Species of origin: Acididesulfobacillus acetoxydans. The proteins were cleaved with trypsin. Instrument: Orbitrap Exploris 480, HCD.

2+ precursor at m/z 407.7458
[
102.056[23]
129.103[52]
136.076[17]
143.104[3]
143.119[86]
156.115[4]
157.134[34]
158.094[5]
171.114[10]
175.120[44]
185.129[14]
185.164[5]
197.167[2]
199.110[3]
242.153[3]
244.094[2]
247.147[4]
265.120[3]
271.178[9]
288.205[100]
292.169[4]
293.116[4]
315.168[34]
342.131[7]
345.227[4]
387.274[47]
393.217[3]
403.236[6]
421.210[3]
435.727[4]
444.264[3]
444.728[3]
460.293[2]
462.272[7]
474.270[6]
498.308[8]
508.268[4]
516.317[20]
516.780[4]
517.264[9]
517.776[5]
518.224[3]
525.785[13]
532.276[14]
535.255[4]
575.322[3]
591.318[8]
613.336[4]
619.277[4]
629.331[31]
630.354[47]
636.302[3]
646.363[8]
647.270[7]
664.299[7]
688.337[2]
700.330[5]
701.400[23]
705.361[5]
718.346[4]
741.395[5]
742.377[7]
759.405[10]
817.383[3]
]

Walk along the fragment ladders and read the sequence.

The neutral mass calculated from the precursor m/z 407.7458 and charge 2+ is 813.477 Da.

Stepping through the y ions from the C-terminus, beginning from water plus a proton (19.018):
y1 175.120: +156.102 = R
y2 288.205: +113.085 = L/I
y3 345.227: +57.022 = G
y4 474.270: +129.043 = E
y(n) 630.354: +156.084 = a gap that could be R, or G + V
y(n) 701.400: +71.046 = A
Step from the last y ion to MH+: 113.08 = L/I

The b series goes from the N-terminus, and its starting value is a proton (1.007):
b2 185.129: +184.122 = a gap that could be A + L/I
b3 242.153: +57.024 = G

Joining the ladders at b 242.153 and y 474.270: 99.07 = V

The peptide matched here is IAGVEGIR; its mass is calculated as 813.471 Da. Note that the steps do not separate L from I.

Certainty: firm
Assigned peaks:
- 288.205: y2
- 630.354: y6
- 175.120: y1
- 157.134: a2
- 701.400: y7
- 102.056: immonium E
- 185.129: b2
- 271.178: y2-NH3
- 474.270: y4
- 158.094: y1-NH3
- 613.336: y6-NH3
- 345.227: y3
- 242.153: b3
Probable co-eluting peptide: GIKYENEVIR/3 at m/z 407.56, with b2 171.114, y3 387.274, b4 462.272, y4 516.317, b5 591.318, b6 705.361, y6 759.405